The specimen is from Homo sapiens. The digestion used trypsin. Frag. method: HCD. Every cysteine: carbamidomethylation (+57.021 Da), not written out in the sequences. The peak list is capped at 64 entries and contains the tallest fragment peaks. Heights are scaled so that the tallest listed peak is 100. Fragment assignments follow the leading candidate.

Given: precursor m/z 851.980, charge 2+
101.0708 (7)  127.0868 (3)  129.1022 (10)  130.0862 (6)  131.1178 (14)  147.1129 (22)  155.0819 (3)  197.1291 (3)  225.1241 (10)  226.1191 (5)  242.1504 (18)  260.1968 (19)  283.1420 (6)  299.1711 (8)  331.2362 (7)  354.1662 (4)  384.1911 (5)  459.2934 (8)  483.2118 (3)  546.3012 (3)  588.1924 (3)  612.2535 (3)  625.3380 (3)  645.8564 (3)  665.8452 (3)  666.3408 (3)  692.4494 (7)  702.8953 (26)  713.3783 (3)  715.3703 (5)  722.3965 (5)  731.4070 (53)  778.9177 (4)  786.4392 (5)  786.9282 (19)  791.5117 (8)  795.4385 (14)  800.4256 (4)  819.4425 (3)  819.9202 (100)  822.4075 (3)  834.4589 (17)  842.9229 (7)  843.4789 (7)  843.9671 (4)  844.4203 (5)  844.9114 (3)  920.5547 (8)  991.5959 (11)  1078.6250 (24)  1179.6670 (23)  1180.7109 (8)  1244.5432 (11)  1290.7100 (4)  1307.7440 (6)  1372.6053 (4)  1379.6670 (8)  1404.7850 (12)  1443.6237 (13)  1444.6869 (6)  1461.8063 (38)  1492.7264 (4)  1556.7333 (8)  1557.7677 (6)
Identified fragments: [(147.11, "y1 +K"), (260.20, "y2 +L"), (692.45, "y5 +YRI"), (791.51, "y6 +V"), (920.55, "y7 +E"), (991.60, "y8 +A"), (1078.63, "y9 +S"), (1179.67, "y10 +T"), (1307.74, "y11 +Q"), (1404.79, "y12 +P"), (702.90, "y12^2"), (1461.81, "y13 +G"), (731.41, "y13^2"), (795.44, "y14^2 +Q"), (242.15, "b2 +LQ"), (299.17, "b3 +G"), (625.34, "b6 +PQT"), (665.85, "b12^2"), (778.92, "b14^2 +IL"), (129.10, "y1-18"), (130.09, "y1-17"), (1290.71, "y11-17"), (645.86, "y11-17^2"), (786.44, "y14-18^2"), (786.93, "y14-17^2"), (225.12, "b2-17"), (713.38, "b13-18^2"), (127.09, "GP-28 internal"), (155.08, "GP internal"), (226.12, "PQ internal"), (283.14, "QGP internal"), (384.19, "GPQT internal"), (101.07, "Q immonium"), (666.34, "b12^2+i")]
Best match: LQGPQTSAEVYRILK (confidence 99%)
Mods: none; Theoretical neutral mass: 1701.9414 Da; Explained intensity: 59%; Neutral mass: 1701.945 Da; Residues the ladder does not order: Y11-R12